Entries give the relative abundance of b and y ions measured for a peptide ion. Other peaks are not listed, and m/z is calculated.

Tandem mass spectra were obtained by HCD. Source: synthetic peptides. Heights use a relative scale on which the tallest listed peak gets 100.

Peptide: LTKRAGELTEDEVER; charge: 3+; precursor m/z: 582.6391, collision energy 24
175.119 [22] (y1)
215.139 [38] (b2)
250.171 [2] (b4++)
285.690 [2] (b5++)
304.162 [21] (y2)
314.200 [3] (b6++)
324.153 [3] (y5++)
343.234 [1] (b3)
378.722 [32] (b7++)
388.675 [6] (y6++)
403.230 [35] (y3)
435.264 [84] (b8++)
439.199 [41] (y7++)
485.788 [83] (b9++)
495.741 [10] (y8++)
499.335 [3] (b4)
532.273 [45] (y4)
550.309 [80] (b10++)
560.262 [1] (y9++)
570.372 [2] (b5)
607.822 [59] (b11++)
627.394 [4] (b6)
647.299 [100] (y5)
672.344 [19] (b12++)
702.342 [12] (y12++)
721.878 [6] (b13++)
756.436 [29] (b7)
766.389 [66] (y13++)
776.342 [75] (y6)
786.399 [8] (b14++)
816.913 [47] (y14++)
869.520 [24] (b8)
877.390 [55] (y7)
970.568 [7] (b9)
990.474 [7] (y8)
1099.611 [2] (b10)
1176.538 [1] (y10)

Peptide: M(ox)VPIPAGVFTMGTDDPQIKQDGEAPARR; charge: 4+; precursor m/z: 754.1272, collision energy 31
175.119 [13] (y1)
247.111 [19] (b2)
285.677 [2] (y5++)
344.164 [2] (b3)
378.709 [8] (y7++)
457.248 [5] (b4)
489.267 [15] (y13+++)
500.252 [2] (y9++)
564.299 [3] (y10++)
682.359 [3] (b7)
733.397 [100] (y13++)
745.027 [2] (y20+++)
756.411 [16] (y7)
781.428 [7] (b8)
790.911 [16] (y14++)
848.424 [6] (y15++)
853.087 [42] (y24+++)
898.948 [6] (y16++)
927.459 [34] (y17++)
928.496 [11] (b9)
992.979 [23] (y18++)
1043.503 [24] (y19++)
1117.037 [26] (y20++)
1195.082 [2] (y22++)
1230.600 [3] (y23++)
1279.127 [20] (y24++)

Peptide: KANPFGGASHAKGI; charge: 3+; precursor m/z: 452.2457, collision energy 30
132.102 [10] (y1)
189.123 [11] (y2)
200.139 [18] (b2)
263.161 [22] (y5++)
279.655 [5] (b5++)
306.677 [22] (y6++)
308.166 [9] (b6++)
314.182 [27] (b3)
317.218 [21] (y3)
336.677 [4] (b7++)
342.195 [6] (y7++)
370.706 [10] (y8++)
388.255 [25] (y4)
399.217 [15] (y9++)
411.235 [35] (b4)
472.751 [15] (y10++)
484.241 [10] (b10++)
519.759 [6] (b11++)
521.277 [100] (y11++)
525.314 [20] (y5)
558.303 [3] (b5)
578.299 [16] (y12++)
583.807 [13] (b12++)
612.346 [23] (y6)
613.817 [10] (y13++)
615.325 [5] (b6)
672.346 [17] (b7)
683.383 [5] (y7)
740.405 [11] (y8)
743.383 [12] (b8)
797.426 [55] (y9)
830.416 [11] (b9)
944.495 [16] (y10)
967.474 [2] (b10)
1038.512 [2] (b11)
1041.548 [9] (y11)

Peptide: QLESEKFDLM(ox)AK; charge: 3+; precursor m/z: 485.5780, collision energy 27
147.113 [44] (y1)
218.150 [9] (y2)
242.150 [13] (b2)
365.185 [12] (y3)
434.733 [18] (y7++)
478.269 [13] (y4)
499.255 [11] (y8++)
542.771 [100] (y9++)
593.296 [29] (y5)
607.292 [71] (y10++)
663.834 [15] (y11++)
740.365 [16] (y6)

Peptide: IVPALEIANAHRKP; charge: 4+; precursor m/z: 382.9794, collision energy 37
116.071 [62] (y1)
213.160 [100] (b2)
244.166 [14] (y2)
269.166 [22] (y4++)
304.685 [31] (y5++)
310.213 [45] (b3)
361.706 [37] (y6++)
381.250 [39] (b4)
397.225 [74] (y7++)
400.267 [49] (y3)
453.767 [27] (y8++)
537.326 [76] (y4)
574.830 [3] (y10++)
608.363 [71] (y5)
722.406 [63] (y6)
793.443 [78] (y7)
906.527 [10] (y8)
1035.569 [6] (y9)

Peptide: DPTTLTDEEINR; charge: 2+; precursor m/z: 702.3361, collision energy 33
175.119 [12] (y1)
213.087 [32] (b2)
289.162 [10] (y2)
314.135 [30] (b3)
388.183 [1] (y6++)
402.246 [15] (y3)
415.182 [13] (b4)
438.707 [1] (y7++)
495.249 [1] (y8++)
528.266 [7] (b5)
531.289 [16] (y4)
596.296 [1] (y10++)
629.314 [3] (b6)
644.823 [3] (y11++)
660.331 [39] (y5)
744.341 [1] (b7)
775.358 [34] (y6)
873.384 [1] (b8)
876.406 [100] (y7)
989.490 [58] (y8)
1090.537 [46] (y9)
1191.585 [22] (y10)
1288.638 [1] (y11)

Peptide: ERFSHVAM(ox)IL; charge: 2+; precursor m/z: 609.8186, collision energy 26
132.102 [1] (y1)
245.186 [6] (y2)
286.151 [1] (b2)
329.159 [2] (b5++)
378.693 [3] (b6++)
392.221 [5] (y3)
414.212 [17] (b7++)
463.258 [4] (y4)
487.729 [100] (b8++)
520.251 [1] (b4)
544.271 [43] (b9++)
545.297 [1] (y9++)
562.327 [1] (y5)
657.310 [8] (b5)
699.386 [1] (y6)
756.379 [17] (b6)
827.416 [13] (b7)
974.451 [8] (b8)